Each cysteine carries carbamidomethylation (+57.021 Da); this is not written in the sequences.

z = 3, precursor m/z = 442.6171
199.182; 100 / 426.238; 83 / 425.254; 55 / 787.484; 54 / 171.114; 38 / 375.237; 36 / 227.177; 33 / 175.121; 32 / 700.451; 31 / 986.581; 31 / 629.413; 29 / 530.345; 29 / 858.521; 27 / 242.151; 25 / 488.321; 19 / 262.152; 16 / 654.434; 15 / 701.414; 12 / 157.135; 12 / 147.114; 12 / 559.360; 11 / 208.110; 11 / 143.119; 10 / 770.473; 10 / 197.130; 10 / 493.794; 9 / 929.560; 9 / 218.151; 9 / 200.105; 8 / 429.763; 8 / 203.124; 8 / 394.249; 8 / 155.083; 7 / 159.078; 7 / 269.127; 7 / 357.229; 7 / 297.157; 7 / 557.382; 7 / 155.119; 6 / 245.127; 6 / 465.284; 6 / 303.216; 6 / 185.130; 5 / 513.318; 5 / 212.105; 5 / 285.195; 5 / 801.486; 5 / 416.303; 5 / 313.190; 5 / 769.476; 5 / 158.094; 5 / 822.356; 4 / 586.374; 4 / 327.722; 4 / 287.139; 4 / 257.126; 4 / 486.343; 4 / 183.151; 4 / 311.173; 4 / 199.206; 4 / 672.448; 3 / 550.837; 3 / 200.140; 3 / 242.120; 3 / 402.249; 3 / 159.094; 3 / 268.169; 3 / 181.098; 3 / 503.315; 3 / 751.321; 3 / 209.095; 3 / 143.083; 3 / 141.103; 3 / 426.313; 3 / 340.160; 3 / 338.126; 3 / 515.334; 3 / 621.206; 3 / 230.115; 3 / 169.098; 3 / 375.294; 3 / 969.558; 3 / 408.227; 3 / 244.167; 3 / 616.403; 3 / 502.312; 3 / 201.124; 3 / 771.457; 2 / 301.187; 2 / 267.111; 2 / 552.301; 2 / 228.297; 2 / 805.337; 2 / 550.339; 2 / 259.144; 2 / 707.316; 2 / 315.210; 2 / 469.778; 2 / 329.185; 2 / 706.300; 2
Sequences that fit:
1. IILGAASAVNLKR	0.99
Mods: none
Formula: C59H108N18O16
Theoretical neutral mass: 1324.8191 Da
Error: +7.8 ppm
Share of listed intensity explained: 52%
Bond coverage: 11 of 12
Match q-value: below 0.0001
Species: Bombyx mori
Neutral mass: 1324.829 Da
Identified fragments:
143.083: int(AA)
143.119: int(LG-CO)
158.094: y1-NH3
159.078: int(AS)
171.114: int(LG)
175.121: y1
199.182: a2
200.105: int(GAA)
200.140: y3-NH3(2+)
212.105: int(AAS-H2O)
227.177: b2
230.115: int(AAS)
242.151: int(LGA)
287.139: int(GAAS)
303.216: y2
313.190: int(LGAA)
315.210: y5(2+)
329.185: int(ASAV)
394.249: y7(2+)
416.303: y3
429.763: y8(2+)
465.284: y9(2+)
493.794: y10(2+)
513.318: y4-NH3
530.345: y4
550.339: y11(2+)
629.413: y5
700.451: y6
769.476: y7-H2O
787.484: y7
858.521: y8
929.560: y9
969.558: y10-NH3
986.581: y10

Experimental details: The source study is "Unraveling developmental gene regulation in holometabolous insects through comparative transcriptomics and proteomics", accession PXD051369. Sample from Bombyx mori. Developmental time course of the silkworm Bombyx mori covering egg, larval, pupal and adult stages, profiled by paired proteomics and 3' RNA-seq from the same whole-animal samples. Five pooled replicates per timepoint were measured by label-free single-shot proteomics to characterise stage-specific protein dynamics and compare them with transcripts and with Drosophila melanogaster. Conditions of this sample: material: whole animal; time: egg, freshly laid (white); stage: egg. For digestion, trypsin was used. Instrument used: Orbitrap Exploris 480. Fragmentation used: HCD.